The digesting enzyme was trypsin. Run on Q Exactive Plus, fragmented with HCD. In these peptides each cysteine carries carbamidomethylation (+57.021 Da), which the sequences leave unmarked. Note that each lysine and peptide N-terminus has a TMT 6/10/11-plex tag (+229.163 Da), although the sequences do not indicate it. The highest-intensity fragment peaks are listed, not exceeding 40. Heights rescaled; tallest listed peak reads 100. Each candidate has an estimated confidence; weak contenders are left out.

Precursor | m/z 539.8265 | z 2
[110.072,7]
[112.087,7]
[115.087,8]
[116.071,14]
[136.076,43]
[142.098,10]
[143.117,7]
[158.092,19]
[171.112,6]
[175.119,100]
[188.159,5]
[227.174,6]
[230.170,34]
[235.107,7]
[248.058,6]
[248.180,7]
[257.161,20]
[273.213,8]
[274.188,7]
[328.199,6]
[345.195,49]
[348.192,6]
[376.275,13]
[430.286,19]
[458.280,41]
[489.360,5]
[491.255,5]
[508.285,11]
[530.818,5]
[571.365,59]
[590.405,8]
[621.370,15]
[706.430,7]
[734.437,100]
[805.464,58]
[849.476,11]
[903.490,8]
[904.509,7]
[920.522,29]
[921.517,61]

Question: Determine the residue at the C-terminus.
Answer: Arginine (R).

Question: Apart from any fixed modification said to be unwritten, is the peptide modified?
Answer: No, there is none to report.

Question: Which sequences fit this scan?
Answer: DIIYAVR, probability 99%

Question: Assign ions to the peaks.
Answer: 175.12 [y1], 274.19 [y2], 508.29 [y4], 621.37 [y5], 345.20 [b1], 458.28 [b2], 571.37 [b3], 805.46 [b5], 158.09 [y1-NH3], 257.16 [y2-NH3], 328.20 [y3-NH3], 430.29 [a2], 530.82 [precursor-H2O++], 143.12 [int. AV-CO], 171.11 [int. AV], 227.17 [int. II], 235.11 [int. YA], 348.19 [int. IYA], 112.09 [imm(R-NH3)], 136.08 [imm(Y)], 230.17 [intact tag]

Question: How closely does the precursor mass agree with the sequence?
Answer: -0.1 ppm, based on a calculated m/z of 539.8265.

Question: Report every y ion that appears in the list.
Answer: y1, y2, y4 and y5.

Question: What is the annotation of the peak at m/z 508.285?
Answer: Ion: y4. m/z: 508.285. Corresponds to the last 4 residues (YAVR), charge 1+.